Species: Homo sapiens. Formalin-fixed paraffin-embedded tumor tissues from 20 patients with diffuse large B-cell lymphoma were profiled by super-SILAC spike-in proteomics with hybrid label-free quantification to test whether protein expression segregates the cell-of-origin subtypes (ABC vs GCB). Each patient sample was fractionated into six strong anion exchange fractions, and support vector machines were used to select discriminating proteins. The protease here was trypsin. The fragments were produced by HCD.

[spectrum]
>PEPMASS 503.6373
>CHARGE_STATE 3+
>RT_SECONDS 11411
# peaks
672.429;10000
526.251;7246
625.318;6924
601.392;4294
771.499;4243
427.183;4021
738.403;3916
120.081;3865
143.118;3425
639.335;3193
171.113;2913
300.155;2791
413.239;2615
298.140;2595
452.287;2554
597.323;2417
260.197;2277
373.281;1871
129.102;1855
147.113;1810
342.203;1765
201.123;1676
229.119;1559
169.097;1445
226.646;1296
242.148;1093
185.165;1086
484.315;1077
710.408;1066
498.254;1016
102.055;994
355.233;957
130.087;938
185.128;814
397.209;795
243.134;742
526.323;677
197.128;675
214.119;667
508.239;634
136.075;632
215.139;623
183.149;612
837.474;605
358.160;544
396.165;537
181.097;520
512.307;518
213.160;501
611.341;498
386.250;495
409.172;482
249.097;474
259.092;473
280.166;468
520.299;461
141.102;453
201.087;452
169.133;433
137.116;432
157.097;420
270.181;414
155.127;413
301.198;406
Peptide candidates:
1. VPAEEVLVAVELLK - firm
Chemical formula: C70H121N15O21 | Theoretical neutral mass: 1507.8861 Da | Precursor mass error: +2.6 ppm | Bonds covered: 10 of 13 | Protein: Charged multivesicular body protein 7 (CHMP7, Q8WUX9) | Species: Homo sapiens | Order not shown by the fragments: V1-P2, A3-E4, V10-E11
Fragment matches: 102.06 -> imm E, 129.10 -> y1-H2O, 130.09 -> y1-NH3, 141.10 -> internal PA-CO, 143.12 -> internal VA-CO, 147.11 -> y1, 169.10 -> internal PA, 169.13 -> a2, 171.11 -> internal VA, 185.17 -> internal VL-CO, 197.13 -> b2, 201.09 -> internal AE, 201.12 -> internal EV-CO, 213.16 -> internal VL, 215.14 -> internal EL-CO, 229.12 -> internal EV, 243.13 -> internal EL, 259.09 -> internal EE, 260.20 -> y2, 270.18 -> internal VAV, 298.14 -> internal PAE, 300.16 -> internal AVE, 301.20 -> y5++, 342.20 -> internal EVL, 358.16 -> internal EEV, 373.28 -> y3, 386.25 -> y7++, 397.21 -> b4, 413.24 -> internal AVEL, 427.18 -> internal PAEE, 484.32 -> y4-H2O, 498.25 -> a5, 508.24 -> b5-H2O, 526.25 -> b5, 597.32 -> a6, 601.39 -> y5, 625.32 -> b6, 639.34 -> internal PAEEVL, 672.43 -> y6, 710.41 -> a7, 738.40 -> b7, 771.50 -> y7, 837.47 -> b8